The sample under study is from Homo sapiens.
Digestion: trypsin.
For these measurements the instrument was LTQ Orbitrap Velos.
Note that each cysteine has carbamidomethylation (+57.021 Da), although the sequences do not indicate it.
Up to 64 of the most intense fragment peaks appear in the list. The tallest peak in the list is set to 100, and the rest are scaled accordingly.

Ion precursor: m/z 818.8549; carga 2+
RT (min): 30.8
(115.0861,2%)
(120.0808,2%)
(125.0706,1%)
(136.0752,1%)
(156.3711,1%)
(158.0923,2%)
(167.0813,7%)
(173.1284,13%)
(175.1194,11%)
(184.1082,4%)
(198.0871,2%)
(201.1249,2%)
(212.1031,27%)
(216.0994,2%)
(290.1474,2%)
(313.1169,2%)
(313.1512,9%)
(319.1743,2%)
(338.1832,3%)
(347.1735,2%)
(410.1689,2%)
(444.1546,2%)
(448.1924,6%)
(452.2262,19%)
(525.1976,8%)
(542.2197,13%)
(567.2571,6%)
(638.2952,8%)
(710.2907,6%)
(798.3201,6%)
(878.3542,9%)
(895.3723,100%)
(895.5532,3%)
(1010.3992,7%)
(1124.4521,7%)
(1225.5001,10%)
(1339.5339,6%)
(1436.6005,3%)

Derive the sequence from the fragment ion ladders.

In neutral form, the 2+ precursor at m/z 818.8549 has a mass of 1635.695 Da.

Here is the y series, read from the C-terminus and starting from water plus a proton (19.018):
y1 175.1194: +156.1016 = R
y2 338.1832: +163.0638 = Y
y3 452.2262: +114.0430 = N
y4 567.2571: +115.0309 = D
y5 638.2952: +71.0381 = A
y6 798.3201: +160.0249 = C(+57.02)
y7 895.3723: +97.0522 = P
y8 1010.3992: +115.0269 = D
y9 1124.4521: +114.0529 = N
y10 1225.5001: +101.0480 = T
y11 1339.5339: +114.0338 = N
y12 1436.6005: +97.0666 = P
Last y ion to MH+: 200.10 = possibly L/I + S, or T + V (order not shown)

These steps get as far as [200.10 Da]PNTNDPCADNYR, leaving the gaps open.

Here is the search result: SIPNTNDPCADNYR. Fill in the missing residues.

200.10 Da is SI, whose residues add up to 200.116.
Total: 1635.695 Da calculated, 1635.695 Da from the precursor.

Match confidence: high
Fragment annotation: 175.1194 is y1, 338.1832 is y2, 452.2262 is y3, 567.2571 is y4, 638.2952 is y5, 798.3201 is y6, 895.3723 is y7, 448.1924 is y7^2+, 1010.3992 is y8, 1124.4521 is y9, 1225.5001 is y10, 1339.5339 is y11, 1436.6005 is y12, 201.1249 is b2, 158.0923 is y1-17, 878.3542 is y7-17, 710.2907 is y12-17^2+, 173.1284 is a2, 184.1082 is internal PN-28, 198.0871 is internal NT-18, 212.1031 is internal PN, 216.0994 is internal NT, 313.1512 is internal PNT, 444.1546 is internal DPCA, 542.2197 is internal PNTND, 136.0752 is imm. Y